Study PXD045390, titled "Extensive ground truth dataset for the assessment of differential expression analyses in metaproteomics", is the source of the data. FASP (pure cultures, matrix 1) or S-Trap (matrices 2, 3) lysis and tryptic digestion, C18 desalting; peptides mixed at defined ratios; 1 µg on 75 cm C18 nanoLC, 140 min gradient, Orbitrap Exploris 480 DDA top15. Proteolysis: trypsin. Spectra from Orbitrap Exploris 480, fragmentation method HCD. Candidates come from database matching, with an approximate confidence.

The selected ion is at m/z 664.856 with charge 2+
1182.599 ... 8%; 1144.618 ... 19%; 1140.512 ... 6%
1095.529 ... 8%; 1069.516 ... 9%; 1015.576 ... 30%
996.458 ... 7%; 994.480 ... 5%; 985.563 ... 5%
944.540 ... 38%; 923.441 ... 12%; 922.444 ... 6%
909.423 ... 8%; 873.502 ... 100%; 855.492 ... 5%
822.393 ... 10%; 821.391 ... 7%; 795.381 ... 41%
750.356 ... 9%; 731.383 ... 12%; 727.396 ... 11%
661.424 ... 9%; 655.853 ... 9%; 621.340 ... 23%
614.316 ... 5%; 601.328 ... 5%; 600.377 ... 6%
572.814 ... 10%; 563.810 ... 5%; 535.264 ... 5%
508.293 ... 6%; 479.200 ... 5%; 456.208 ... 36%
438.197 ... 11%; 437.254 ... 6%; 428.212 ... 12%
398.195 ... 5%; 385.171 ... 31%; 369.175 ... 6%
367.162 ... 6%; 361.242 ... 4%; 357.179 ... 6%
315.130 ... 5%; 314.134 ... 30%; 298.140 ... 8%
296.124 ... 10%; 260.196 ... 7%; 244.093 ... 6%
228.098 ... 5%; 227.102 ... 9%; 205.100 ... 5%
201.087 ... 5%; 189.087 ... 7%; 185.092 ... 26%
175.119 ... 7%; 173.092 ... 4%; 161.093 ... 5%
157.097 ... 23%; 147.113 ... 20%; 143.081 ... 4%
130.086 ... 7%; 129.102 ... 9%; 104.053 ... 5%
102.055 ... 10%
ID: SPEAAPDKATTIK - 99%
Chemical formula: C57H97N15O21; Calculated monoisotopic mass: 1327.6983 Da; Bonds covered: 9 of 12; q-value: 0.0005; Measured neutral mass: 1327.697 Da; Termini: one end was not made by the enzyme
Ion assignments:
1182.599 ... 8% <b12>; 1144.618 ... 19% <y11>; 1140.512 ... 6% <unassigned>
1095.529 ... 8% <unassigned>; 1069.516 ... 9% <b11>; 1015.576 ... 30% <y10>
996.458 ... 7% <unassigned>; 994.480 ... 5% <unassigned>; 985.563 ... 5% <unassigned>
944.540 ... 38% <y9>; 923.441 ... 12% <unassigned>; 922.444 ... 6% <unassigned>
909.423 ... 8% <unassigned>; 873.502 ... 100% <y8>; 855.492 ... 5% <y8-H2O>
822.393 ... 10% <unassigned>; 821.391 ... 7% <unassigned>; 795.381 ... 41% <unassigned>
750.356 ... 9% <unassigned>; 731.383 ... 12% <unassigned>; 727.396 ... 11% <unassigned>
661.424 ... 9% <y6>; 655.853 ... 9% <prec-H2O++>; 621.340 ... 23% <y12++>
614.316 ... 5% <int PDKATT>; 601.328 ... 5% <unassigned>; 600.377 ... 6% <unassigned>
572.814 ... 10% <y11++>; 563.810 ... 5% <y11-H2O++>; 535.264 ... 5% <b11++>
508.293 ... 6% <y10++>; 479.200 ... 5% <unassigned>; 456.208 ... 36% <b5>
438.197 ... 11% <b5-H2O>; 437.254 ... 6% <y8++>; 428.212 ... 12% <a5>
398.195 ... 5% <unassigned>; 385.171 ... 31% <b4>; 369.175 ... 6% <int PEAA>
367.162 ... 6% <b4-H2O>; 361.242 ... 4% <y3>; 357.179 ... 6% <a4>
315.130 ... 5% <unassigned>; 314.134 ... 30% <b3>; 298.140 ... 8% <int PEA>
296.124 ... 10% <b3-H2O>; 260.196 ... 7% <y2>; 244.093 ... 6% <unassigned>
228.098 ... 5% <unassigned>; 227.102 ... 9% <int PE>; 205.100 ... 5% <unassigned>
201.087 ... 5% <int EA>; 189.087 ... 7% <unassigned>; 185.092 ... 26% <b2>
175.119 ... 7% <unassigned>; 173.092 ... 4% <int AT>; 161.093 ... 5% <unassigned>
157.097 ... 23% <a2>; 147.113 ... 20% <y1>; 143.081 ... 4% <int AA>
130.086 ... 7% <y1-NH3>; 129.102 ... 9% <y1-H2O>; 104.053 ... 5% <unassigned>
102.055 ... 10% <E immonium>